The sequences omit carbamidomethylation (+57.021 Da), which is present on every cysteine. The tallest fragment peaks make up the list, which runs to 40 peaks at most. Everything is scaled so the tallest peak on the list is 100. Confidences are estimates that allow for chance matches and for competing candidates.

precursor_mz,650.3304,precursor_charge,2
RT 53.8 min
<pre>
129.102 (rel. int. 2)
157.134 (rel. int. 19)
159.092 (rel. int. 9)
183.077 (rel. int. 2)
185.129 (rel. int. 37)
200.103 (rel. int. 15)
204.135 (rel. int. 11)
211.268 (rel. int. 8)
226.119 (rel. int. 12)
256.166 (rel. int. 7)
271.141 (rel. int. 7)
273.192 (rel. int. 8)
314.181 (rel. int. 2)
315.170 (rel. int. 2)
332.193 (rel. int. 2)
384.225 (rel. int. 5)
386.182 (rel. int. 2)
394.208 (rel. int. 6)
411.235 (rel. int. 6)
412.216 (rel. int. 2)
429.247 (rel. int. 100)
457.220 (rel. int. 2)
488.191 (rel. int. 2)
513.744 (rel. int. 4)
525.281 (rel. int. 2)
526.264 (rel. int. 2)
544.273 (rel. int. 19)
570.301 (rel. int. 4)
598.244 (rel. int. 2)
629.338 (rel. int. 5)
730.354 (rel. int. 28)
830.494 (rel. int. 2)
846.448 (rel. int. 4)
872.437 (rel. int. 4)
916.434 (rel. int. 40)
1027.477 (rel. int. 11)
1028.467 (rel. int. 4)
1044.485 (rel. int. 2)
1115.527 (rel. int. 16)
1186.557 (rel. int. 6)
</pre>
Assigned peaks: y2 at 204.14, y3 at 332.19, y4 at 429.25, y5 at 544.27, y6 at 730.35, y7 at 916.43, y8 at 1044.49, y9 at 1115.53, y10 at 1186.56, b2 at 185.13, b3 at 256.17, b4 at 384.23, b5 at 570.30, y1-H2O at 129.10, y3-H2O at 314.18, y3-NH3 at 315.17, y4-H2O at 411.24, y4-NH3 at 412.22, y5-H2O at 526.26, y8-H2O++ at 513.74, a2 at 157.13, internal AQ at 200.10, internal PQ at 226.12, internal AAQ at 271.14, internal AQW at 386.18, internal AAQW at 457.22, internal WWD at 488.19, immonium W at 159.09
Peptide candidates: {"IAAQWWDPQGK": "secure, 99%"}
Modifications: none | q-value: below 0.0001 | Source protein: Ubiquinone biosynthesis O-methyltransferase (ubiG, Q2YLN5) | Protein's organism: Brucella abortus | Precursor neutral mass: 1298.646 Da

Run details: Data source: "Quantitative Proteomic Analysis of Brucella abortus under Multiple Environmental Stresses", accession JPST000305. The sample analysed here came from Brucella abortus. Sample details: strain: 104-M; material: cells. For digestion, trypsin was used. Instrument for these spectra: Q Exactive.